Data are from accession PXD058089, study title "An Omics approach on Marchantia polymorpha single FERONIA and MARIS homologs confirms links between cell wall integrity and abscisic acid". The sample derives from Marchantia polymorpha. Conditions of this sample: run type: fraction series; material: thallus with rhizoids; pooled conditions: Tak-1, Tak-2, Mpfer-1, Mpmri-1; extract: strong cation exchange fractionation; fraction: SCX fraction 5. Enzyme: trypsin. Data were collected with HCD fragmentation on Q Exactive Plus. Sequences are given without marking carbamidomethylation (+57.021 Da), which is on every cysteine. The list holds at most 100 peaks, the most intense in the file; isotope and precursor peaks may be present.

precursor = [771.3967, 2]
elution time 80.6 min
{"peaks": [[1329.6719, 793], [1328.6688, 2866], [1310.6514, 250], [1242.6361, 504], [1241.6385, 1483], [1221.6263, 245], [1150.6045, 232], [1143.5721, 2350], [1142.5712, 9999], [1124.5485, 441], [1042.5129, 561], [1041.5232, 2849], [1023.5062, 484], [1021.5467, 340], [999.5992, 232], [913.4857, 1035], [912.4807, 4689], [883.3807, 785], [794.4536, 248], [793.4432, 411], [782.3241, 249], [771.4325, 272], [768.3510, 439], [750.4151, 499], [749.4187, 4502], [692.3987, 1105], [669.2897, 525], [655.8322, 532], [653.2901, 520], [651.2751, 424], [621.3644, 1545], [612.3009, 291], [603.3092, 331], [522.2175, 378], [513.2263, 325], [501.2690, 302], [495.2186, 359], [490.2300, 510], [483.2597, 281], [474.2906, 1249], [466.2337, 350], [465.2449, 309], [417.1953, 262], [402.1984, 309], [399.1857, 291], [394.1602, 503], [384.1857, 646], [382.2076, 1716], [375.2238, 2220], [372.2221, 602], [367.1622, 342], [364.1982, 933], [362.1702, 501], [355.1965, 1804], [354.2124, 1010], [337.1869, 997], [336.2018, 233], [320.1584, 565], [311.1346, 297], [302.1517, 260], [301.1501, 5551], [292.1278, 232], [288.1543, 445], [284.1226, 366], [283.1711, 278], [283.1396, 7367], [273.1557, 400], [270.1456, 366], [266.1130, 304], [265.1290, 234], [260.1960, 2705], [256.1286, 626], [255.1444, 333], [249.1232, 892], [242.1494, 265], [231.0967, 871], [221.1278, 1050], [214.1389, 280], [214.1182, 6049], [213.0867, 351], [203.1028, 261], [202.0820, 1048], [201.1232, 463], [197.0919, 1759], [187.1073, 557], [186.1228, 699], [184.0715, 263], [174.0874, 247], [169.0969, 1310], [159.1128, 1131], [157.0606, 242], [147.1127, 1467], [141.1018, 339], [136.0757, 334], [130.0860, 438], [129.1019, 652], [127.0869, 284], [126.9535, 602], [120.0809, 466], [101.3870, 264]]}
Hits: {"VNSVTEYGAFVDLK": 0.99}
Precursor error: +1.0 ppm
Share of listed intensity explained: 78%
Bonds covered: 12 of 13
Precursor neutral mass: 1540.779 Da
Matched peaks: [(147.1127, "y1"), (260.1960, "y2"), (375.2238, "y3"), (474.2906, "y4"), (621.3644, "y5"), (692.3987, "y6"), (749.4187, "y7"), (912.4807, "y8"), (1041.5232, "y9"), (1142.5712, "y10"), (1241.6385, "y11"), (1328.6688, "y12"), (214.1182, "b2"), (301.1501, "b3"), (501.2690, "b5"), (129.1019, "y1-H2O"), (130.0860, "y1-NH3"), (1023.5062, "y9-H2O"), (1310.6514, "y12-H2O"), (655.8322, "y12-H2O++"), (197.0919, "b2-NH3"), (283.1396, "b3-H2O"), (284.1226, "b3-NH3"), (382.2076, "b4-H2O"), (483.2597, "b5-H2O"), (612.3009, "b6-H2O"), (186.1228, "a2"), (273.1557, "a3"), (159.1128, "SV-CO internal"), (169.0969, "SV-H2O internal"), (174.0874, "NS-CO internal"), (184.0715, "NS-H2O internal"), (187.1073, "SV internal"), (201.1232, "VT internal"), (202.0820, "NS internal"), (203.1028, "TE-CO internal"), (213.0867, "TE-H2O internal"), (231.0967, "TE internal"), (270.1456, "SVT-H2O internal"), (288.1543, "SVT internal"), (292.1278, "YGA internal"), (362.1702, "FVD internal"), (394.1602, "TEY internal"), (402.1984, "NSVT internal"), (417.1953, "SVTE internal"), (120.0809, "imm F"), (136.0757, "imm Y"), (302.1517, "b3 isotope"), (750.4151, "y7 isotope"), (913.4857, "y8 isotope"), (1143.5721, "y10 isotope"), (1242.6361, "y11 isotope"), (1329.6719, "y12 isotope")]